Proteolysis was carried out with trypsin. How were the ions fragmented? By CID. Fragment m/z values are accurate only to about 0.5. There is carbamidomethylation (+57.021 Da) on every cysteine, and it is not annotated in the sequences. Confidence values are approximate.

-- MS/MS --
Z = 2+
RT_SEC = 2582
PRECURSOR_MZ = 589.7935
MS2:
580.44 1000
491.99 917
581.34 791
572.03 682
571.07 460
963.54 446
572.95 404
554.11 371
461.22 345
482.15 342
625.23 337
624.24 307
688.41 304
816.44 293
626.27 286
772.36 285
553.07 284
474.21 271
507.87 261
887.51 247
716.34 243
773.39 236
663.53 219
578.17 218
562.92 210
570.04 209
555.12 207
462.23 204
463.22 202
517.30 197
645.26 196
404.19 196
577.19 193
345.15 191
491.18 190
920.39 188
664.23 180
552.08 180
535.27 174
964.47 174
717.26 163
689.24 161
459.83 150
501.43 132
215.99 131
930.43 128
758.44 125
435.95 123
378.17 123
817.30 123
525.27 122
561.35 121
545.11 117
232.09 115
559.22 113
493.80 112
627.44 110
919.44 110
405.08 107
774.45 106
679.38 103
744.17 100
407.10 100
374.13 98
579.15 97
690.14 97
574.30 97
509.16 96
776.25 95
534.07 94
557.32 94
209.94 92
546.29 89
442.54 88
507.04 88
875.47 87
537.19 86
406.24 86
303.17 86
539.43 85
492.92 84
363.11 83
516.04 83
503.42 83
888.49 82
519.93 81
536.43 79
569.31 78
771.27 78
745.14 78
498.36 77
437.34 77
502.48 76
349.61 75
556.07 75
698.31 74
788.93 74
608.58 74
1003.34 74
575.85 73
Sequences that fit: {"TNFQVDEIGR": "99%"}
Mods: none
Theoretical neutral mass: 1177.5728 Da
Precursor error: -0.3 ppm
Share of listed intensity explained: 21%
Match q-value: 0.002
Precursor neutral mass: 1177.572 Da
Peptide ends: one end was not made by the enzyme
Identified fragments:
ion	m/z
b2	215.99
y2	232.09
y3 or b3-H2O	345.15
b3	363.11
y4 or b4-NH3	474.21
y8²⁺	482.15
b4	491.18
prec-H2O²⁺	580.44
y6	688.41
y6 iso1	689.24
y7	816.44
y7 iso1	817.30
b8-NH3	930.43
y8	963.54
y8 iso1	964.47